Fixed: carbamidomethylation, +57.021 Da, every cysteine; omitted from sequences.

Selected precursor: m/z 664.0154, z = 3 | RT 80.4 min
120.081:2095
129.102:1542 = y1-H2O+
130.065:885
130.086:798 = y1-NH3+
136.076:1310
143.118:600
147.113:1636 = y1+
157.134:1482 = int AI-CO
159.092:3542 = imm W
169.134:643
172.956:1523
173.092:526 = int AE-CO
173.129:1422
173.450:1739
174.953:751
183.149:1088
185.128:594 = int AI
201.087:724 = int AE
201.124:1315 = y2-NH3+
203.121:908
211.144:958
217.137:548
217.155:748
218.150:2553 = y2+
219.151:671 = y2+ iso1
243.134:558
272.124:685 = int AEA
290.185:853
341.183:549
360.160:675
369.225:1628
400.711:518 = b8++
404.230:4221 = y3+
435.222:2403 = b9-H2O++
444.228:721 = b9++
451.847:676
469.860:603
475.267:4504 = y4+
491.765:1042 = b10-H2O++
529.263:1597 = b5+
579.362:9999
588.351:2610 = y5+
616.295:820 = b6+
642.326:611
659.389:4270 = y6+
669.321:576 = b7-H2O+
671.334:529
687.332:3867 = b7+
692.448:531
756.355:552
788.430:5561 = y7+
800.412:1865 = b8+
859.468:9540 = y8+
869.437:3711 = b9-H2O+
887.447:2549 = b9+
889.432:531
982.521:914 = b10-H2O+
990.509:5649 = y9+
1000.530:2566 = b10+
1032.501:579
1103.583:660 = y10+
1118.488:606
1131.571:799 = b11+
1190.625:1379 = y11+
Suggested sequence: DKDAVSAISLMAEALAWAK
P(correct): 99%
Not ruled out: nothing close
Modified residues: none | Elemental formula: C88H144N22O28S | Theoretical neutral mass: 1989.0241 Da | Precursor error: +0.1 ppm | Bond coverage: 14 of 18 | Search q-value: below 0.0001 | Stretches of unproven order: D1-V5

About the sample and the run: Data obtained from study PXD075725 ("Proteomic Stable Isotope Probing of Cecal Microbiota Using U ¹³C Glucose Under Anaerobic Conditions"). Proteins extracted from anaerobic cultures, FASP trypsin digestion (30 kDa filters), desalted; 1 µg peptides on XSelect CSH C18 nanoLC, 90 min gradient, Orbitrap Fusion DDA, HCD MS2 at 30,000 resolution, 5 m/z isolation window. Sample details: organism: mouse cecal microbiota; treatment: 100% U-13C glucose labelling; medium: deoxygenated M9 medium with 0.3 g/L sodium thioglycolate; setting: anaerobic incubation. The protease here was trypsin. Run on Orbitrap Fusion Lumos, fragmented with HCD.